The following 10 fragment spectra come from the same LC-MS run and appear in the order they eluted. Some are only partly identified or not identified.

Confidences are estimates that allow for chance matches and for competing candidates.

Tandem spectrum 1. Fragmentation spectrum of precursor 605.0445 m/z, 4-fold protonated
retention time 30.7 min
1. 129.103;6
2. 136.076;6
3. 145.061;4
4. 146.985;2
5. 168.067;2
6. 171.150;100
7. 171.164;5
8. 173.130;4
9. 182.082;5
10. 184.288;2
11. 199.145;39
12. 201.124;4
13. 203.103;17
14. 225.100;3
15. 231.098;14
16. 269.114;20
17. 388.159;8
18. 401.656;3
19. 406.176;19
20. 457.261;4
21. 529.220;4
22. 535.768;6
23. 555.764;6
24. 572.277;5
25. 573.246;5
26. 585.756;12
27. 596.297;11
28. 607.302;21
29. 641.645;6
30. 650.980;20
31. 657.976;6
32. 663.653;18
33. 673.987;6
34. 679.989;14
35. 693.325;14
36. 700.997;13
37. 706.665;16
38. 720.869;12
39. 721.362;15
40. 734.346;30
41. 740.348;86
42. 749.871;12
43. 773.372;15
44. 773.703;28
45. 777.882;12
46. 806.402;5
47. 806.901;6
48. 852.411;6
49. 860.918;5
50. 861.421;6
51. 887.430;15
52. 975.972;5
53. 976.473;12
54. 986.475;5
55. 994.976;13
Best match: VVTESQKEQHSDLDKSSIHSY
Confidence in the match: strong, 90%
Fragment assignments: {"136.08": "Imm-Y", "171.15": "a2+", "173.13": "int VT-CO", "182.08": "y1+", "199.15": "b2+", "201.12": "int VT", "203.10": "int TE-CO", "225.10": "int HS", "231.10": "int TE", "269.11": "y2+", "406.18": "y3+", "663.65": "y17+++", "693.33": "y6+", "706.67": "y18+++", "740.35": "y19+++", "773.37": "y20+++", "773.70": "y20+++ 13C", "887.43": "y15++", "994.98": "y17++"}

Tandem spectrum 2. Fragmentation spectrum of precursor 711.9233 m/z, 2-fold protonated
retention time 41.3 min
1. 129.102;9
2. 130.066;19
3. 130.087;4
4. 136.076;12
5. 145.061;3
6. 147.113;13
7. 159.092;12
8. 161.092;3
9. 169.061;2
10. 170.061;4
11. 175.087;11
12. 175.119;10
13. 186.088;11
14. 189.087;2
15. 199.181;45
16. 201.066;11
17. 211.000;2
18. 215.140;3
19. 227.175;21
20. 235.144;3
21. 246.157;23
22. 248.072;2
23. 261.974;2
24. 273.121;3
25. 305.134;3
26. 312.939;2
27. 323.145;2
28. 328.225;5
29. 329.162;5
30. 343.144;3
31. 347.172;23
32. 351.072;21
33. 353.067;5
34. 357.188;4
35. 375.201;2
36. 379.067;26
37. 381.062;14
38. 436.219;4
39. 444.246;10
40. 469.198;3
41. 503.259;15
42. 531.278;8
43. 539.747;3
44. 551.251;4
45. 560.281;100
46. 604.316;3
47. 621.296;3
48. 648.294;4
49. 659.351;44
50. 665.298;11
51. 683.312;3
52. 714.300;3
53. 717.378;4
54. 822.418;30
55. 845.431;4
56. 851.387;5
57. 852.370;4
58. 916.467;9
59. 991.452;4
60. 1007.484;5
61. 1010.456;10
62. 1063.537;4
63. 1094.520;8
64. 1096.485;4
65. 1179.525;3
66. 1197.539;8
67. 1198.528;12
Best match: no peptide assigned

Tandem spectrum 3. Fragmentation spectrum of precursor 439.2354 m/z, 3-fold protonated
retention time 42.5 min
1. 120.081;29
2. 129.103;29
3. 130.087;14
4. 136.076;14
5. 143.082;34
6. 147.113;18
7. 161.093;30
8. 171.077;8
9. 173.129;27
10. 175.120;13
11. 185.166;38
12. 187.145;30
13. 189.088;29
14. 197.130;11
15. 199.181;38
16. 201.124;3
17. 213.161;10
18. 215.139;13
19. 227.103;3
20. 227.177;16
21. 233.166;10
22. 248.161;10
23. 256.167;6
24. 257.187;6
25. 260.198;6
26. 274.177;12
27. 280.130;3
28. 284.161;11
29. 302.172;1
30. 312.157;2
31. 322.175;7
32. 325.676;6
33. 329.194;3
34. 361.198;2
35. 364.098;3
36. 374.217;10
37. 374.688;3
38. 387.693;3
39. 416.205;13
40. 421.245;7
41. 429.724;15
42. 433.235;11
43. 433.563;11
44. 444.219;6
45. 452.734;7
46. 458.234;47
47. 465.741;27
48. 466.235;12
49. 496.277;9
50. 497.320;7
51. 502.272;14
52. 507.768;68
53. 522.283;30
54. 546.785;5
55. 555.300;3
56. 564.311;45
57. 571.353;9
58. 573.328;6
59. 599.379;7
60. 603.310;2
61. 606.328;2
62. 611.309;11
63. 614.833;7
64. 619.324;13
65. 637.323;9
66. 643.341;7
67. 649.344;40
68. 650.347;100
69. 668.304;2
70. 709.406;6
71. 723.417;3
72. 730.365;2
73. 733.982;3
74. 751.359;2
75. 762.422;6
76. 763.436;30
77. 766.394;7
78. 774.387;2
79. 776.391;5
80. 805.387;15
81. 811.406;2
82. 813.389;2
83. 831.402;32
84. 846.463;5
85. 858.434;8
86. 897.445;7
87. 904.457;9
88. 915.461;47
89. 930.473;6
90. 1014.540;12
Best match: unidentified

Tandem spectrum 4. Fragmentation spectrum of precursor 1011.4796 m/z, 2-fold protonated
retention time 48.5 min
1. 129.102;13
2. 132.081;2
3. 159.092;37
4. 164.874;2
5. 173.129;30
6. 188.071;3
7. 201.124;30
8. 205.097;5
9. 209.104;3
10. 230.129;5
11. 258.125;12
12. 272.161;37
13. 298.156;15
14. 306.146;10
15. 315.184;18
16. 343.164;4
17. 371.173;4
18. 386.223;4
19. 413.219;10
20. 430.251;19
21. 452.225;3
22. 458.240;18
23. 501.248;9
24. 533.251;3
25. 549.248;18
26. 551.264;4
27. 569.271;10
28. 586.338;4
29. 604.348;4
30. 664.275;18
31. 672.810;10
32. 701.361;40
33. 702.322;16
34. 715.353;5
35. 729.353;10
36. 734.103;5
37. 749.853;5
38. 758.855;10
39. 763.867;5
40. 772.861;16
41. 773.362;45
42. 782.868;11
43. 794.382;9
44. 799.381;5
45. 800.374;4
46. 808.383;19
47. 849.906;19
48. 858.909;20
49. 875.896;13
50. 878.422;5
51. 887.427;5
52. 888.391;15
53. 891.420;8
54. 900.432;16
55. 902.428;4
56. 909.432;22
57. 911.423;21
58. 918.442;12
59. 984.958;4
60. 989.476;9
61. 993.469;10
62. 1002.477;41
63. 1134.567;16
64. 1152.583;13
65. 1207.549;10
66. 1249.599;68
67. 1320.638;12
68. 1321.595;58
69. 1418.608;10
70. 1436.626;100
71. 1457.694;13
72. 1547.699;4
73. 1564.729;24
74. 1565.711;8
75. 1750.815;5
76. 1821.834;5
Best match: not identified

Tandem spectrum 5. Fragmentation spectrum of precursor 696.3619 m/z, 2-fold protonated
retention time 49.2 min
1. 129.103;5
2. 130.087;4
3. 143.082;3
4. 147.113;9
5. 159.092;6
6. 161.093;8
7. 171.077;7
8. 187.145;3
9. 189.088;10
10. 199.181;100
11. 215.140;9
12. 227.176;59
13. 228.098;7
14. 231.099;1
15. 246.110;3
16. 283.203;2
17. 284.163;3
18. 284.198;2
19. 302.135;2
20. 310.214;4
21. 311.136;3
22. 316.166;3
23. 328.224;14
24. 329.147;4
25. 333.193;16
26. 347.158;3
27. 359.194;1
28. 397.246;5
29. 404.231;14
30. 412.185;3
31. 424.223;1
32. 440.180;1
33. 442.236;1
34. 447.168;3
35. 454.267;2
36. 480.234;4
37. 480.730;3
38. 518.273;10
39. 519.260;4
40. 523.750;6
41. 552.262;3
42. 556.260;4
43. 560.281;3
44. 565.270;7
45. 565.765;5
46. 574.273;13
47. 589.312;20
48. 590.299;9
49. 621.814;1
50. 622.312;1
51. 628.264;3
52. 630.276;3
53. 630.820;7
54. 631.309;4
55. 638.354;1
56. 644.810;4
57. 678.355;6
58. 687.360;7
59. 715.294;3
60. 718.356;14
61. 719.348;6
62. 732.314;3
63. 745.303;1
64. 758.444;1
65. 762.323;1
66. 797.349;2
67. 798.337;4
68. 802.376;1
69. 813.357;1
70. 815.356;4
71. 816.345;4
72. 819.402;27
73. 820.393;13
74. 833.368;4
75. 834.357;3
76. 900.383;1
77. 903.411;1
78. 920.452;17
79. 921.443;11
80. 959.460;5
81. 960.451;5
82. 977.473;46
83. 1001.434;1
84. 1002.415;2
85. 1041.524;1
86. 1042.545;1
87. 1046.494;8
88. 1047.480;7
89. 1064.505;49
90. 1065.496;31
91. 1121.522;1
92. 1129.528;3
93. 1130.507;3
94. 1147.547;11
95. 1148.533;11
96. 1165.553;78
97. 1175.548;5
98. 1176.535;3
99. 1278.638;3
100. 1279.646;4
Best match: unknown

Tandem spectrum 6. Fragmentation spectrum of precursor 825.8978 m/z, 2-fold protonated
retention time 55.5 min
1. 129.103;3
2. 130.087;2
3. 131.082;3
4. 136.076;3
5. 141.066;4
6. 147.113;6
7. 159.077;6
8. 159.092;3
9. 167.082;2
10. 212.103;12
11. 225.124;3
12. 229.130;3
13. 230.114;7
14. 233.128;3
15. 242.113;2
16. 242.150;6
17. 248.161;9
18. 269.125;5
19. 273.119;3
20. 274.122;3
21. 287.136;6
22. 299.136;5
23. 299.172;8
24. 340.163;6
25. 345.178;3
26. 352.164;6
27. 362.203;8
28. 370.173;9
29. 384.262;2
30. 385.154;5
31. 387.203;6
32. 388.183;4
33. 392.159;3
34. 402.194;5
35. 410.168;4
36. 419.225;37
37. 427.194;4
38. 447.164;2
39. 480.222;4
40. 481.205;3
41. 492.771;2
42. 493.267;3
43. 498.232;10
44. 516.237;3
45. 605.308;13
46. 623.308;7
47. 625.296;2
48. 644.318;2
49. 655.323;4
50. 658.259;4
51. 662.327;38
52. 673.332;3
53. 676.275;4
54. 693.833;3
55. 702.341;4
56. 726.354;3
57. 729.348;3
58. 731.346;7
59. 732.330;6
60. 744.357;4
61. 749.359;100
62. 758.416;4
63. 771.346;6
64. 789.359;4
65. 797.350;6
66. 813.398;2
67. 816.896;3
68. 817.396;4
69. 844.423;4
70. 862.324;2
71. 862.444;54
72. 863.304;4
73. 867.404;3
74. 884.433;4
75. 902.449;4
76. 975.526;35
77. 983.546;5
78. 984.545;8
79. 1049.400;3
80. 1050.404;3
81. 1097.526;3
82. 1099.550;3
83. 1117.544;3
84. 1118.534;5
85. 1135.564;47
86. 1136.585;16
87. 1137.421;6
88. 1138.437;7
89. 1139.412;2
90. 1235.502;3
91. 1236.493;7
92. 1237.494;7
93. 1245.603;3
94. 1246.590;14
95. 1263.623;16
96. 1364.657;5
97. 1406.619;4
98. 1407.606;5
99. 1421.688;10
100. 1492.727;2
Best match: not identified

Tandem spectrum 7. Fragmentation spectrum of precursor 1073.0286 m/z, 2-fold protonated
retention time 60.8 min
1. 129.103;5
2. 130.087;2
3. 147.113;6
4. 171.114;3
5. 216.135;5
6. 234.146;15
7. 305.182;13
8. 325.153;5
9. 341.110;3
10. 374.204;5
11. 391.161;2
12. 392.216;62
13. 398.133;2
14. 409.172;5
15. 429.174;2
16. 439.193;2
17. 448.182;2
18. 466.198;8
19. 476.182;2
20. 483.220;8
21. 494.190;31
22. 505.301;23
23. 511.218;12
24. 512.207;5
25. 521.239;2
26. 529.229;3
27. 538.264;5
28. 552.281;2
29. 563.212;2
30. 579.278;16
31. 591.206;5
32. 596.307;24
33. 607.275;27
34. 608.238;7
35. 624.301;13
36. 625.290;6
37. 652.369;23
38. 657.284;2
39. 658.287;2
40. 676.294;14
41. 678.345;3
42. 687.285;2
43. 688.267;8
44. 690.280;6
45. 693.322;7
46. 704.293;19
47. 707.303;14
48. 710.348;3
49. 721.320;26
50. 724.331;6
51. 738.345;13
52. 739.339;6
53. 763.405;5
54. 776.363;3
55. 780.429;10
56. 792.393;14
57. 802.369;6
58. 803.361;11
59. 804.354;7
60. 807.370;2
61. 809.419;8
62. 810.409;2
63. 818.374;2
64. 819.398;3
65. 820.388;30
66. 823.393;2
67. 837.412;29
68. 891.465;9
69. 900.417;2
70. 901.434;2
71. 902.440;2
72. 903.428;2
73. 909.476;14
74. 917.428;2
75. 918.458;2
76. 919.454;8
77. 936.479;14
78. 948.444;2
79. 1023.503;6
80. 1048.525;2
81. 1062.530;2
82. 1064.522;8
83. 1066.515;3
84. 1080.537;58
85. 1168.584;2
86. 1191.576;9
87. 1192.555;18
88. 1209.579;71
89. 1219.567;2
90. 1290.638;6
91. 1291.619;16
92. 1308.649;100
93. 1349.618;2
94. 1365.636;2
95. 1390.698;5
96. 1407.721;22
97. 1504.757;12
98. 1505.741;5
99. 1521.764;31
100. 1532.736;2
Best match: unidentified

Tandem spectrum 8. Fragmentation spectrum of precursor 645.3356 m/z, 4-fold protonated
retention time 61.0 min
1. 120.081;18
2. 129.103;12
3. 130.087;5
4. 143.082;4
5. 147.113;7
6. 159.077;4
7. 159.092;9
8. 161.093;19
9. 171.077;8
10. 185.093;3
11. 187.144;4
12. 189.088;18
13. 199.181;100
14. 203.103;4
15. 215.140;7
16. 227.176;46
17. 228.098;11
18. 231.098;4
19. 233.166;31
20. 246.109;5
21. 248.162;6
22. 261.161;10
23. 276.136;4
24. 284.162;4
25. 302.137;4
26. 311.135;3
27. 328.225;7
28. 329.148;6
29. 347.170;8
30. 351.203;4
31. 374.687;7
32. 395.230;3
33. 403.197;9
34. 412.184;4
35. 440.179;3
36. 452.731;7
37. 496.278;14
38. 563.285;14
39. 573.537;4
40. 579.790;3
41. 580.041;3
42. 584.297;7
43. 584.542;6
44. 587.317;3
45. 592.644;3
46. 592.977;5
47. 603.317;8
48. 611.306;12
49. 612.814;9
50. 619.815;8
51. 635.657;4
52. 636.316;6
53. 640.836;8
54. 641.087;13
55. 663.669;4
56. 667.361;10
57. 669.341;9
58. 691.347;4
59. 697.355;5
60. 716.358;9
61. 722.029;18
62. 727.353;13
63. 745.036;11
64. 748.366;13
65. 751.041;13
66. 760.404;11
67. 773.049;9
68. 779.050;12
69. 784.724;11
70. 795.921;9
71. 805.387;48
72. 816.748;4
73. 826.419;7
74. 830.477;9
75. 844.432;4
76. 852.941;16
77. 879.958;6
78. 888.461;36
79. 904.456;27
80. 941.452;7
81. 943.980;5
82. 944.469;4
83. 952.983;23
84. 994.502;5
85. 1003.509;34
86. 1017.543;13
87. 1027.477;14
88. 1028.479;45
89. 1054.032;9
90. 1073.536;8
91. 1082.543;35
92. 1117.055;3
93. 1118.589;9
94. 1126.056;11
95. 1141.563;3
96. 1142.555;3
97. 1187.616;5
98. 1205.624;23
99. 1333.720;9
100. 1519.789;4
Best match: none found

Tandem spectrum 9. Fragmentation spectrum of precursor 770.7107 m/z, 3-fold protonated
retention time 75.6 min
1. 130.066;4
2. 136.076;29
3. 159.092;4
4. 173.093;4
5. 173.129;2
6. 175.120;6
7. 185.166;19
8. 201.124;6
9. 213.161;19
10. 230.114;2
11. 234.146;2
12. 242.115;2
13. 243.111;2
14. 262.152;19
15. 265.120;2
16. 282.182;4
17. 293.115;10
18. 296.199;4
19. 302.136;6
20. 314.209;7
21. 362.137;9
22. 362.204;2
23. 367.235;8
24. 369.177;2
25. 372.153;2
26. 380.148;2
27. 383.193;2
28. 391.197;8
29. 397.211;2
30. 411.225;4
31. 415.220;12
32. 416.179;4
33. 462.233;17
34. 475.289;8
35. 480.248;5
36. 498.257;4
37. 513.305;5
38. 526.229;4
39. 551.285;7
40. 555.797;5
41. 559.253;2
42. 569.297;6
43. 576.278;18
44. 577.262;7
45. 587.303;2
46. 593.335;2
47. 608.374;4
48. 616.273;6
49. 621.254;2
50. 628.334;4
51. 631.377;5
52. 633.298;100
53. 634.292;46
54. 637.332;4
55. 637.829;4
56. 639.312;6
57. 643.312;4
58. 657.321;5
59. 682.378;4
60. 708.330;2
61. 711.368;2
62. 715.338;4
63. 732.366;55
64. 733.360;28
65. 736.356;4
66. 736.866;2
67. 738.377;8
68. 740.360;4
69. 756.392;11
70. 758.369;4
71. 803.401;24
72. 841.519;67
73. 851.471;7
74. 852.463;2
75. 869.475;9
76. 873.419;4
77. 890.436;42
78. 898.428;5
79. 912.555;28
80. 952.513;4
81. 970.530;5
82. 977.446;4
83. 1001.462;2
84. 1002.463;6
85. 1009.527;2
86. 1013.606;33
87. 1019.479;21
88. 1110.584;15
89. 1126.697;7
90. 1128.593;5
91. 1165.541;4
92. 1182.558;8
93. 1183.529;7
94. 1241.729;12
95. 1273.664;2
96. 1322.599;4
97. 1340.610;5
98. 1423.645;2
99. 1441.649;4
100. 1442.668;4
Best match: none found

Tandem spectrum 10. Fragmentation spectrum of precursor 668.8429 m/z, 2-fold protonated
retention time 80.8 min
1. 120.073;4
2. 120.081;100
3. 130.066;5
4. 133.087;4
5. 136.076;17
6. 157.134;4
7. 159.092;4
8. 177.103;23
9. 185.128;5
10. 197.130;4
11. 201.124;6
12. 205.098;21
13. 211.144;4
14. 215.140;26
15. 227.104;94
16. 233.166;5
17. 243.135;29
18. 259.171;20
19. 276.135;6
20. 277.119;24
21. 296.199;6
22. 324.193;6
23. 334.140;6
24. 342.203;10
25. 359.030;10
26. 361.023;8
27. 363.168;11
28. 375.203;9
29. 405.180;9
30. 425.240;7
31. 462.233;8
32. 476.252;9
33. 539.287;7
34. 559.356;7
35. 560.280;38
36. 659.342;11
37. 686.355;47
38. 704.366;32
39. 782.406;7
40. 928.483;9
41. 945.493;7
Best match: no reliable match

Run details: Sample species: Mus musculus. Experimental condition: strain: Neuro2A; material: cells; genotype: BioID-EML1 wild type; treatment: biotin; dose: 0.05 mM; extract: streptavidin pull-down of biotinylated proteins. Proteins were cut into peptides with trypsin. MS/MS on Q Exactive, fragmentation by HCD.